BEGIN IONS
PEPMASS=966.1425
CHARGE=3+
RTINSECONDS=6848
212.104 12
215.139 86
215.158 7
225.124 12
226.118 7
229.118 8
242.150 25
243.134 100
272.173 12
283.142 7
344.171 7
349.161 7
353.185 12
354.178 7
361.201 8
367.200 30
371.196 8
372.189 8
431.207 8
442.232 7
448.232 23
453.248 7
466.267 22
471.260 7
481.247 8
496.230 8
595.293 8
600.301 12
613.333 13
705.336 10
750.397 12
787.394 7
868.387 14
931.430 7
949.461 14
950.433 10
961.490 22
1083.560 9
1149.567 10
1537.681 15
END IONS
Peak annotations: 212.104 int PN, 215.139 a2+, 225.124 b2-H2O+, 229.118 int VE, 242.150 int LQ, 243.134 b2+, 349.161 int PNH, 367.200 y3+, 372.189 int AGDK, 442.232 int ELQA, 466.267 y4+, 481.247 y8++, 496.230 int PNHF, 613.333 y5+, 750.397 y6+, 961.490 y8+, 1083.560 b10+, 1149.567 y10+, 1537.681 y14+
Candidate: IELQAGDKVELYGTDDTSPNHFVGYK - fairly confident, 90%
Modified residues: none
Formula: C129H194N32O44
Precursor mass error: +4.5 ppm
Share of listed intensity explained: 67%
Bond coverage: 9 of 25
Source protein: Pyruvate kinase (CHLRE_05g234700v5, A0A2K3DST4)
Position in protein: 1897-1922
Protein's organism: Chlamydomonas reinhardtii
Observed mass: 2895.406 Da
Residues whose order the peaks leave open: I1-E2, L3-E10, L11-Y12, G13-D16, T17-S18, P19-N20, G24-K26

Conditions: Species: Chlamydomonas reinhardtii. The proteins had been digested by trypsin. The mass spectrometer used was Q Exactive HF, with HCD as the fragmentation method.